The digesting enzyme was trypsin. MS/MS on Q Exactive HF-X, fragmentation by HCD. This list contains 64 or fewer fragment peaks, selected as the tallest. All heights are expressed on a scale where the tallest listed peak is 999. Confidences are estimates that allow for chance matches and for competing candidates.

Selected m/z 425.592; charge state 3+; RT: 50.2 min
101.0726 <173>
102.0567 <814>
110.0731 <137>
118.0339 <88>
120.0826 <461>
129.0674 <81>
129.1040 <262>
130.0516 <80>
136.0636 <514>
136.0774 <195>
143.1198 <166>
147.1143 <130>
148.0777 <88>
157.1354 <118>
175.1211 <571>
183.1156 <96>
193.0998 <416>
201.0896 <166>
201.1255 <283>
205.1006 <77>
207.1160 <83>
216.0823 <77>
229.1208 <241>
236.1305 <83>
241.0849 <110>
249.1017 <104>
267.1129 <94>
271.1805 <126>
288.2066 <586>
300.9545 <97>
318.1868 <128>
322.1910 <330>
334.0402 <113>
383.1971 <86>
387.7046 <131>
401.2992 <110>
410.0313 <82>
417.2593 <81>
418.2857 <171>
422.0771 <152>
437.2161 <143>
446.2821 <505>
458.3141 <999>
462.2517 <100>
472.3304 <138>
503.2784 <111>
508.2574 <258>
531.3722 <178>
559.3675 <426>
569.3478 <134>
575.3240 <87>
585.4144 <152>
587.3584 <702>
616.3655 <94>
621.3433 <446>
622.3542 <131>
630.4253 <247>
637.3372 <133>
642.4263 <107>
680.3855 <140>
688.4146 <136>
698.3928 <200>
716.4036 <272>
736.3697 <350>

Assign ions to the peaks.
mz,ion
175.12,y1
288.21,y2
458.31,y4
587.36,y5
716.40,y6
446.28,b4
559.37,b5
688.41,b6
271.18,y2-NH3
569.35,y5-H2O
698.39,y6-H2O
418.29,a4
531.37,a5
318.19,IGF internal
102.06,Imm-E
120.08,Imm-F

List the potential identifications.
KIGFIEEGILR
Est. probability: 99%
Other candidates: nothing close

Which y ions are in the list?
y1, y2, y4, y5 and y6.

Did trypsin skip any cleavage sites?
Missed after K1; count 1.